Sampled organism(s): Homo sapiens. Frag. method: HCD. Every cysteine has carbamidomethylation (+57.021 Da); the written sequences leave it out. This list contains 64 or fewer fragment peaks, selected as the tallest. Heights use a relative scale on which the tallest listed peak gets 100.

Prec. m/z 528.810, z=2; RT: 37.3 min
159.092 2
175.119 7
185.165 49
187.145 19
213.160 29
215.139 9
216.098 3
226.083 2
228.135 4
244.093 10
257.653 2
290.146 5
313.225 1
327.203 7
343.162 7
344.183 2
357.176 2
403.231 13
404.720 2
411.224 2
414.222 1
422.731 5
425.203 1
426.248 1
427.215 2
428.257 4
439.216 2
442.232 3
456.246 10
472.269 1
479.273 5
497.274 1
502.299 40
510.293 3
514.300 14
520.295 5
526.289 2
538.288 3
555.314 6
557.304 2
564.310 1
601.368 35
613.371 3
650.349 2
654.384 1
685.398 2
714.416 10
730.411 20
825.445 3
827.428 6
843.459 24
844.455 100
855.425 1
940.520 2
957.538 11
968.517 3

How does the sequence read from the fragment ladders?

Neutral mass 1055.605 Da (precursor m/z 528.810, 2+).

y series read C-terminus first; origin at water plus a proton (19.018):
y1 175.119: +156.101 = R
y2 290.146: +115.027 = D
y3 403.231: +113.085 = L/I
y4 502.299: +99.068 = V
y5 601.368: +99.069 = V
y6 730.411: +129.043 = E
y7 844.455: +114.044 = N
y8 957.538: +113.083 = L/I
Subtract the last y ion from the whole peptide (MH+): 99.07 = V

b ladder (N-terminus first), start = proton (1.007):
b2 213.160: +212.153 = a gap (could be L/I + V, in either order)
b3 327.203: +114.043 = N
b4 456.246: +129.043 = E
b5 555.314: +99.068 = V
b6 654.384: +99.070 = V
Spacing between the final b ion and MH+ minus water: 384.22 = residues left unassigned

VLNEVVIDR is the matched peptide, and its calculated mass is 1055.598 Da. The ladders do not distinguish L from I.

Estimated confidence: 90%
Fragment matches: 175.119 is y1 +R; 290.146 is y2 +D; 403.231 is y3 +I; 502.299 is y4 +V; 601.368 is y5 +V; 730.411 is y6 +E; 844.455 is y7 +N; 422.731 is y7^2; 957.538 is y8 +L; 479.273 is y8^2; 213.160 is b2 +VL; 327.203 is b3 +N; 456.246 is b4 +E; 555.314 is b5 +V; 654.384 is b6 +V; 827.428 is y7-NH3; 414.222 is y7-NH3^2; 940.520 is y8-NH3; 439.216 is b4-NH3; 538.288 is b5-NH3; 185.165 is a2; 520.295 is p-NH3^2; 216.098 is NE-CO internal; 226.083 is NE-H2O internal; 228.135 is LN internal; 244.093 is NE internal; 343.162 is NEV internal; 357.176 is LNE internal; 442.232 is NEVV internal